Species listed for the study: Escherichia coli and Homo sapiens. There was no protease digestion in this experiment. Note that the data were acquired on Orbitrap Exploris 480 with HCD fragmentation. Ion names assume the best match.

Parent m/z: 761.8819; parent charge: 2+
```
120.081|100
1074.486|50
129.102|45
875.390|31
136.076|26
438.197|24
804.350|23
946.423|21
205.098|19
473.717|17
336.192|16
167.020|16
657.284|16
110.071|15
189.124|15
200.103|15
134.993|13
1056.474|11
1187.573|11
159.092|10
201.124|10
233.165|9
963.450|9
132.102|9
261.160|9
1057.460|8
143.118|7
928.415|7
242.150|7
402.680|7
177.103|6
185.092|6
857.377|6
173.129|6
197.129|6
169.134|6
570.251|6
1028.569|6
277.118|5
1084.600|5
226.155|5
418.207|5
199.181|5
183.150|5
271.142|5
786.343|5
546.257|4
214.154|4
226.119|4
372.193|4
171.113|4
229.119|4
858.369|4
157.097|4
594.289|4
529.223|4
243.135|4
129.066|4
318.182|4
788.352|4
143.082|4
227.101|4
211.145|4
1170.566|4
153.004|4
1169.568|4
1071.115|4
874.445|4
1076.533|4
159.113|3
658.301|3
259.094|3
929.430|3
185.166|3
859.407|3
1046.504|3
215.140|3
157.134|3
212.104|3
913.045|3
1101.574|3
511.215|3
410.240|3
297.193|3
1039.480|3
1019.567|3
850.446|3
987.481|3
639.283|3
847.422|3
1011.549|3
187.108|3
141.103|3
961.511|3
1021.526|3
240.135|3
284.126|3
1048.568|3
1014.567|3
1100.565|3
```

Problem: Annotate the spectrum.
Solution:
* 132.10 = y1 +L
* 189.12 = y2 +G
* 336.19 = y3 +F
* 185.09 = b2 +SP
* 529.22 = b6
* 657.28 = b7 +Q
* 804.35 = b8 +F
* 875.39 = b9 +A
* 946.42 = b10 +A
* 1074.49 = b11 +Q
* 1187.57 = b12 +I
* 171.11 = y2-H2O
* 318.18 = y3-H2O
* 511.22 = b6-H2O
* 786.34 = b8-H2O
* 857.38 = b9-H2O
* 858.37 = b9-NH3
* 928.42 = b10-H2O
* 1056.47 = b11-H2O
* 1057.46 = b11-NH3
* 1169.57 = b12-H2O
* 157.10 = a2
* 143.08 = int. AA
* 177.10 = int. FG-CO
* 200.10 = int. AQ
* 205.10 = int. FG
* 214.15 = int. QI-CO
* 227.10 = int. PE
* 233.17 = int. IF-CO
* 242.15 = int. QI
* 261.16 = int. IF
* 271.14 = int. AAQ
* 284.13 = int. PEG
* 418.21 = int. AQFA
* 570.25 = int. PEGSAQ
* 120.08 = imm(F)
* 1170.57 = b12-H2O iso1

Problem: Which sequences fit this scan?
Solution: SPEGSAQFAAQIFGL, confident

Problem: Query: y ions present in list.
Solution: y1, y2 and y3.

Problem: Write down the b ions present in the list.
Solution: b2, b6, b7, b8, b9, b10, b11 and b12.

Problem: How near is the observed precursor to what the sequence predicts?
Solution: The error is +1.9 ppm relative to the theoretical m/z of 761.8805.

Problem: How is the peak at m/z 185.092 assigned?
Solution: m/z 185.092 is assigned as b2, that is, the first 2 residues (SP), charge 1+.